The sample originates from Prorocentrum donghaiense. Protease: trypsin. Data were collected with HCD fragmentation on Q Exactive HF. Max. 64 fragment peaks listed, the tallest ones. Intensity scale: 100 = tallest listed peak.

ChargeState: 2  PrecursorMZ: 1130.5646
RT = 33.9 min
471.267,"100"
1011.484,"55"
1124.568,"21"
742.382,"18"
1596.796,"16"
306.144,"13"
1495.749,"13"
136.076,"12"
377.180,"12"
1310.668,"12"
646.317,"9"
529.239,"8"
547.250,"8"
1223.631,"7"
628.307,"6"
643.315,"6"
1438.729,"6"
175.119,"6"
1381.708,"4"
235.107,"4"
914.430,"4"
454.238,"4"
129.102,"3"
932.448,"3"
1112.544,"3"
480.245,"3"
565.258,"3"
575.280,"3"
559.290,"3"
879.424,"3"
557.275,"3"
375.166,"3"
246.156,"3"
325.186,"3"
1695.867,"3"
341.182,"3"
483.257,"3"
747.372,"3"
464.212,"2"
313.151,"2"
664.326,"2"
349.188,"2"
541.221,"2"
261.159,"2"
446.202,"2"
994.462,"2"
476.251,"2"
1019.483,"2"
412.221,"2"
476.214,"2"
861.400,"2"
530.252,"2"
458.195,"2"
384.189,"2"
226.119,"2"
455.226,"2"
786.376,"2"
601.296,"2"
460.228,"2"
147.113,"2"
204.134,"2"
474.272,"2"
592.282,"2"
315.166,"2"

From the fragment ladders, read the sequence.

The precursor ion (m/z 1130.5646, charge 2+) has a neutral mass of 2259.115 Da.

The y-ion series, read from the C-terminus, with a start of 19.018 (water plus a proton):
y1 175.119: +156.101 = R
y2 246.156: +71.037 = A
y4 471.267: +225.111 = a gap that could be P + Q
y6 643.315: +172.048 = a gap that could be D + G
y7 742.382: +99.067 = V
y9 914.430: +172.048 = a gap that could be D + G
y10 1011.484: +97.054 = P
y11 1124.568: +113.084 = L/I
y12 1223.631: +99.063 = V
y13 1310.668: +87.037 = S
y14 1381.708: +71.040 = A
y15 1438.729: +57.021 = G
y16 1495.749: +57.020 = G
y17 1596.796: +101.047 = T
y18 1695.867: +99.071 = V
Mass difference, last y ion to MH+: 564.25 = residues not identified by this step

b ladder from the N-terminus, baseline proton = 1.007:
b 306.144: +305.137 = residues not identified by this step
b 377.180: +71.036 = A
b 464.212: +87.032 = S
b 565.258: +101.046 = T
b 664.326: +99.068 = V
b 879.424: +215.098 = a gap that could be N + T, or Q + S

These steps get as far as [305.137 Da]ASTVTGGASVLP[172.048 Da]V[172.048 Da][225.111 Da]AR, leaving the gaps open. Read L as L or I.

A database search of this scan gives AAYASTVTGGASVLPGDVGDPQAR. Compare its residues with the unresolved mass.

The gap of 305.137 is AAY, calculated 305.138.
The gap of 172.048 is GD, calculated 172.048.
The gap of 172.048 is GD, calculated 172.048.
The gap of 225.111 is PQ, calculated 225.111.
Its calculated mass is 2259.113 Da, and the precursor gives 2259.115.

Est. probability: 99%
Annotation:
| m/z | ion |
|---|---|
| 136.076 | imm. Y |
| 175.119 | y1 |
| 226.119 | int PQ |
| 235.107 | int AY |
| 246.156 | y2 |
| 306.144 | b3 |
| 315.166 | int VTGG |
| 349.188 | a4 |
| 377.180 | b4 |
| 446.202 | b5-H2O |
| 454.238 | y4-NH3 |
| 464.212 | b5 |
| 471.267 | y4 |
| 541.221 | int PGDVGD |
| 547.250 | b6-H2O |
| 565.258 | b6 |
| 643.315 | y6 |
| 646.317 | b7-H2O |
| 664.326 | b7 |
| 742.382 | y7 |
| 747.372 | b8-H2O |
| 861.400 | b10-H2O |
| 879.424 | b10 |
| 914.430 | y9 |
| 932.448 | b11-H2O |
| 994.462 | y10-NH3 |
| 1011.484 | y10 |
| 1019.483 | b12-H2O |
| 1124.568 | y11 |
| 1223.631 | y12 |
| 1310.668 | y13 |
| 1381.708 | y14 |
| 1438.729 | y15 |
| 1495.749 | y16 |
| 1596.796 | y17 |
| 1695.867 | y18 |